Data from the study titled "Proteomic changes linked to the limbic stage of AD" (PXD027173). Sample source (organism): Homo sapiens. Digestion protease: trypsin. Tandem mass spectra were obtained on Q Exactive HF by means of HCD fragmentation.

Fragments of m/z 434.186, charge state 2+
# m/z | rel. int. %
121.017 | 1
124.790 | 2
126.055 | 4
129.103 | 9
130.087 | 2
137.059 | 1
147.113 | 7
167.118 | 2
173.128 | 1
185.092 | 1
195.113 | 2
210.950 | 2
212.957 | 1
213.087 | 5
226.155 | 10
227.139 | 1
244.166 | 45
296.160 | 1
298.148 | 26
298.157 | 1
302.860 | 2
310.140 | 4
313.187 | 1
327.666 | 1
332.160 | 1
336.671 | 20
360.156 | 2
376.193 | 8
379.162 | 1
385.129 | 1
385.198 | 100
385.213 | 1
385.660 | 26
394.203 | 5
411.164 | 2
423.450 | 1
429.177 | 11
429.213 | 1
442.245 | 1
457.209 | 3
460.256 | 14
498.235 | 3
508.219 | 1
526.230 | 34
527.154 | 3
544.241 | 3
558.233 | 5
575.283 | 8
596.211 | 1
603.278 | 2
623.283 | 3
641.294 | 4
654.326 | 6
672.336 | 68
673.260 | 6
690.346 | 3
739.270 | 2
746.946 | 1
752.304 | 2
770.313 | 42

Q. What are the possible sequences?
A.
1. PPDFS[+79.9663]PK: 99%

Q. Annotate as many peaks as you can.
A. y1+ 147.113, y2+ 244.166, y3+ 411.164, y4+ 558.233, y5+ 673.260, y6+ 770.313, y6++ 385.660, b2+ 195.113, b3+ 310.140, b4+ 457.209, y1-H2O+ 129.103, y1-NH3+ 130.087, y2-H2O+ 226.155, y2-NH3+ 227.139, y3-H3PO4+ 313.187, y4-H3PO4+ 460.256, y5-H3PO4+ 575.283, y6-H3PO4+ 672.336, y6-H2O+ 752.304, y6-H3PO4++ 336.671, b5-H3PO4+ 526.230, b6-H3PO4+ 623.283, a2+ 167.118, a4+ 429.213, precursor-H3PO4++ 385.198, int(PD-CO) 185.092, int(PD) 213.087, int(PDF) 360.156, int(PDFS[+79.9663]) 527.154

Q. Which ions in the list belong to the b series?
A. b2, b3 and b4.

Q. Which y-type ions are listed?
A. y1, y2, y3, y4, y5 and y6.